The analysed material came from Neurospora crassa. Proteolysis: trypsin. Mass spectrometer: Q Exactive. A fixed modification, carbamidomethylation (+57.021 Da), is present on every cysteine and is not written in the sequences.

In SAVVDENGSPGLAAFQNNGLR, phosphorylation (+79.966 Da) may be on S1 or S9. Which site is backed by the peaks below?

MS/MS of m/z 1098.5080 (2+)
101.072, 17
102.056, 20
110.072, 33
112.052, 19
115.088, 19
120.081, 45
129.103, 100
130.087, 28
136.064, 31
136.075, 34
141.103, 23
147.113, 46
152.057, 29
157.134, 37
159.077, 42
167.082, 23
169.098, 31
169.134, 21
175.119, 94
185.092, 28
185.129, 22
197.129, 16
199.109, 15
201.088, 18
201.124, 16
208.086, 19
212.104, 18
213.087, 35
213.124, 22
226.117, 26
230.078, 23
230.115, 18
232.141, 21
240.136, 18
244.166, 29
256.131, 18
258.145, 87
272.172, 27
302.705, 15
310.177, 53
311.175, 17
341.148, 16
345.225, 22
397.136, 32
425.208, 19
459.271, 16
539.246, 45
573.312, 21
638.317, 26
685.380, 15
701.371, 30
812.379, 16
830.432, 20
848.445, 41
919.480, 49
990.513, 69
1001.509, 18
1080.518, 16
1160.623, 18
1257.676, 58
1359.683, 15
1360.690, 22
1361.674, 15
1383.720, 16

The modified residue is S9: SAVVDENGS[Phospho]PGLAAFQNNGLR. S9 fits b2 at 159.077 and b3 at 258.145; the alternative, S1, fails to.

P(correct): 99%
Labelled peaks:
101.072  imm(Q)
102.056  imm(E)
120.081  imm(F)
159.077  b2
175.119  y1
240.136  b3-H2O
258.145  b3
345.225  y3
459.271  y4
573.312  y5
701.371  y6
848.445  y7
919.480  y8
990.513  y9
1160.623  y11
1257.676  y12
1383.720  y14-H3PO4